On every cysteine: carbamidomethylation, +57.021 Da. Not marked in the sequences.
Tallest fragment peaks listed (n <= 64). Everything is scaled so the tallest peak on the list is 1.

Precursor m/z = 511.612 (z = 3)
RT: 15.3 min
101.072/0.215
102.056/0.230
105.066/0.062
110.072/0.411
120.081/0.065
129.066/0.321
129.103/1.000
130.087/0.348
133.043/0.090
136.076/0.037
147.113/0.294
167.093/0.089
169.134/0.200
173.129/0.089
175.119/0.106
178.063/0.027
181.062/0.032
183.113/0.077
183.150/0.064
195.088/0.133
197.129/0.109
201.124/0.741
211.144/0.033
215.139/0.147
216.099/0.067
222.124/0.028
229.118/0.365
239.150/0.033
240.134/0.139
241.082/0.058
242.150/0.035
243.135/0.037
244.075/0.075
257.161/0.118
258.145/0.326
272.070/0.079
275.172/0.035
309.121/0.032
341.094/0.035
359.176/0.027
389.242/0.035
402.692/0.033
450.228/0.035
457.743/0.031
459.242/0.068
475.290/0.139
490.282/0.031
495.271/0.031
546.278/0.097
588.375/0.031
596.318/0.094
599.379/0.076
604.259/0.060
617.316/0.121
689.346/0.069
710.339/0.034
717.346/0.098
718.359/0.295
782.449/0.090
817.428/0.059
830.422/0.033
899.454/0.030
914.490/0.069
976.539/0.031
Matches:
- VEISQGHGHISLQK: 0.99
PTMs: none
Monoisotopic mass: 1531.8107 Da
Cleavages seen: 8 of 13
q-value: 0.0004
Peak annotations:
147.113: y1
275.172: y2
475.290: y4
588.375: y5
782.449: y7
976.539: y9
596.318: y11²⁺
229.118: b2
129.103: y1-H2O
130.087: y1-NH3
257.161: y2-H2O
258.145: y2-NH3
201.124: a2
101.072: imm Q
102.056: imm E
110.072: imm H

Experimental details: enzyme=trypsin. Which instrument and fragmentation? Q Exactive and HCD.